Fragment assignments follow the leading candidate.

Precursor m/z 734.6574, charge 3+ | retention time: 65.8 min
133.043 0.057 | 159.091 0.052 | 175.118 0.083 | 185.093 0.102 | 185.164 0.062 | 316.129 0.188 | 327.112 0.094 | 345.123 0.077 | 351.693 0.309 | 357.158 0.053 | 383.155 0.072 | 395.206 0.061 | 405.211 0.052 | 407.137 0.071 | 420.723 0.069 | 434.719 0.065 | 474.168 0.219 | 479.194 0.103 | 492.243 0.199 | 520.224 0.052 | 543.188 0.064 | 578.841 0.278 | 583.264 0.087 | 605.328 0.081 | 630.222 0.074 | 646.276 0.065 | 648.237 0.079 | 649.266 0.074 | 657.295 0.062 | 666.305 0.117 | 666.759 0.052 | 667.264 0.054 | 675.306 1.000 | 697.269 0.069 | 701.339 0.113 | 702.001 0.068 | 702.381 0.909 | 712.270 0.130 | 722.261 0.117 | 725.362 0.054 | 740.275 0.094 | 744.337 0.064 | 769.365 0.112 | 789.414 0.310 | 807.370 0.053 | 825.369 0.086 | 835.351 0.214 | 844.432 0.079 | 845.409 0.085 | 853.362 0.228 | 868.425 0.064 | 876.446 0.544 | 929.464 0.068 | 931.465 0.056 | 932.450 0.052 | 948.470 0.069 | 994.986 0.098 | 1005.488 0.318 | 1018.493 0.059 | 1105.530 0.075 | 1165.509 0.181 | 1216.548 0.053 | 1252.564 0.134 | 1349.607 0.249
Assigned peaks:
y1 175.118
y3 405.211
y4 492.243
y5 605.328
y6 702.381
y6++ 351.693
y7 789.414
y7++ 395.206
y8 876.446
y9 1005.488
y10 1165.509
y10++ 583.264
y11 1252.564
y12 1349.607
y12++ 675.306
b2 316.129
b3 479.194
b5 740.275
b6 853.362
y12-H2O++ 666.305
b5-H2O 722.261
b6-H2O 835.351
int PS 185.093
int PSC(+57.02)-H2O 327.112
int PSC(+57.02) 345.123
int PSC(+57.02)E 474.168
int PSC(+57.02)ESS 648.237
imm(C(cam)) 133.043
imm(W) 159.091
Candidate peptides:
- WEYC(+57.02)TIPSC(+57.02)ESSPLSTER (0.99)
PTMs: carbamidomethylation on C4 and carbamidomethylation on C9; Molecular formula: C93H140N24O34S2; Share of listed intensity explained: 70%; Bond coverage: 14 of 17; Neutral mass: 2200.950 Da; Order not fixed by the main ion series: W1-E2, C4-T5, T16-E17

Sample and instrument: For digestion, trypsin was used. Note that the data were acquired on Orbitrap Fusion Lumos with HCD fragmentation.